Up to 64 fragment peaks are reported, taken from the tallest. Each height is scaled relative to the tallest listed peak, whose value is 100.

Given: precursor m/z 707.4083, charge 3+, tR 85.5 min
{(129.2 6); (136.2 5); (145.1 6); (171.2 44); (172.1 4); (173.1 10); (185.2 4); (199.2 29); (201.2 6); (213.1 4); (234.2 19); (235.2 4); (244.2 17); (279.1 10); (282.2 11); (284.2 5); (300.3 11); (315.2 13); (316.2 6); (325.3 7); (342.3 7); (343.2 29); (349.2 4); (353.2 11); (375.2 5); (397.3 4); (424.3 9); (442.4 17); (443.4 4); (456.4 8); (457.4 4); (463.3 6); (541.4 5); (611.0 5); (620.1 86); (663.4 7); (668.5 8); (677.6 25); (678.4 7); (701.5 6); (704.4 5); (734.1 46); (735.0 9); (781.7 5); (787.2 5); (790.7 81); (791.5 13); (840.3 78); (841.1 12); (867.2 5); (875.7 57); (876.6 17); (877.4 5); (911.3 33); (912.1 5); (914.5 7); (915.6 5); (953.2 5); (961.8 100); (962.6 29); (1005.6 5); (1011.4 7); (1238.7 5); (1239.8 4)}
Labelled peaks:
234.2,y_2
349.2,y_3
463.3,y_4
704.4,y_7
914.5,y_9
1238.7,y_12
620.1,y_12++
677.6,y_13++
734.1,y_14++
790.7,y_15++
840.3,y_16++
875.7,y_17++
911.3,y_18++
961.8,y_19++
1011.4,y_20++
199.2,b_2
300.3,b_3
442.4,b_5
541.4,b_6
129.2,y_1-H2O
282.2,b_3-H2O
424.3,b_5-H2O
171.2,a_2
343.2,a_4
668.5,y_13-H2O++ or y_20-H2O+++
443.4,b_5 iso1
915.6,y_9 iso1
1239.8,y_12 iso1
Sequence: VVTAAVILDPARPIAGLNDSK - 99%
Mods: none
Theoretical neutral mass: 2119.2001 Da
Bond coverage: 14 of 20
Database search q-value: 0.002
Specificity: one end was not made by the enzyme
Stretches of unproven order: P10-R12, P13-I14, A15-L17, S20-K21

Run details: Digestion was done with trypsin. Mass spectrometer: Orbitrap Fusion. Fragmentation method: HCD. Fragment m/z values are accurate only to about 0.5.